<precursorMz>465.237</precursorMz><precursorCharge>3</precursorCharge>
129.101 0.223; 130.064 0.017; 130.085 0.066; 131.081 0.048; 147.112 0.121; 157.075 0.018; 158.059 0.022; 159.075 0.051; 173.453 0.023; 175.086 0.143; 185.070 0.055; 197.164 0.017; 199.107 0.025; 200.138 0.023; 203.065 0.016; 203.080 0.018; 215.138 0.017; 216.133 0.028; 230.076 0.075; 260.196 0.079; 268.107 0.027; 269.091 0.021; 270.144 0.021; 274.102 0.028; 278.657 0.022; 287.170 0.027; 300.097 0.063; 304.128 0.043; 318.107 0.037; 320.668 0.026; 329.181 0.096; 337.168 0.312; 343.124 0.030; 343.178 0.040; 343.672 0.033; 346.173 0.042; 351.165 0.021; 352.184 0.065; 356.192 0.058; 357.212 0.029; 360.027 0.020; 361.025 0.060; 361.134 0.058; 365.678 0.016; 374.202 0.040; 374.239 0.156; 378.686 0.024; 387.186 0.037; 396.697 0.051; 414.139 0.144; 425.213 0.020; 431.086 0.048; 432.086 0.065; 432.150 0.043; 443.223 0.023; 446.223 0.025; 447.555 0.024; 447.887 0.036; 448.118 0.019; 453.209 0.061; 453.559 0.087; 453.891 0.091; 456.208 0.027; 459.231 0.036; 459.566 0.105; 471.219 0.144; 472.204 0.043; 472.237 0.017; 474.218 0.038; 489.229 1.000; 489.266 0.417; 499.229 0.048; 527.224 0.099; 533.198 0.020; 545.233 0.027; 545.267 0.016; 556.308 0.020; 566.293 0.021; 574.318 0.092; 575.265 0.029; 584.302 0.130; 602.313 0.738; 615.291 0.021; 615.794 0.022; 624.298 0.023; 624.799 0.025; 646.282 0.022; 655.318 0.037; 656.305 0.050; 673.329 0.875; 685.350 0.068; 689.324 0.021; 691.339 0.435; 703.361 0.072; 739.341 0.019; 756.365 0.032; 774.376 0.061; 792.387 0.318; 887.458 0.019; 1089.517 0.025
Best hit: KSASDLTW(ox)DNLK
ID confidence: 90%
Modified residues: oxidation on W8
Monoisotopic mass: 1392.6885 Da
Intensity explained: 77%
Bond coverage: 10 of 11
Taxon: Homo sapiens
Neutral mass: 1392.689 Da
Order not shown by the fragments: K1-S2
Ion assignments: 129.101: y1-H2O, 130.085: y1-NH3, 131.081: internal SA-CO, 147.112: y1, 159.075: internal SA, 199.107: b2-NH3, 203.065: internal SD, 215.138: internal LT, 216.133: b2, 230.076: internal DN, 260.196: y2, 270.144: b3-NH3, 274.102: internal ASD, 287.170: b3, 304.128: internal TW(ox), 318.107: internal W(ox)D, 337.168: y5-H2O^2+, 343.178: b7-H2O^2+, 343.672: b7-NH3^2+, 346.173: y5^2+, 352.184: b7^2+, 356.192: b4-H2O, 357.212: y3-NH3, 361.134: internal SASD, 374.202: b4, 374.239: y3, 387.186: internal ASDL, 396.697: y6^2+, 432.150: internal W(ox)DN, 459.231: precursor-H2O^3+, 471.219: b5-H2O, 472.204: b5-NH3, 472.237: y4-NH3, 489.229: b5, 489.266: y4, 533.198: internal TW(ox)DN, 545.233: internal W(ox)DNL, 545.267: y9-H2O^2+, 574.318: a6, 584.302: b6-H2O, 602.313: b6, 615.291: b11-H2O^2+, 615.794: b11-H2O^2+ isotope, 624.298: b11^2+, 624.799: b11^2+ isotope, 673.329: y5-H2O, 685.350: b7-H2O, 691.339: y5, 703.361: b7, 774.376: y6-H2O, 792.387: y6, 887.458: y7-H2O, 1089.517: y9-H2O

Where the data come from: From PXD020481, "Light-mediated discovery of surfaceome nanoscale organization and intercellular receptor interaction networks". Digestion protease: trypsin. Peptide fragmentation: HCD.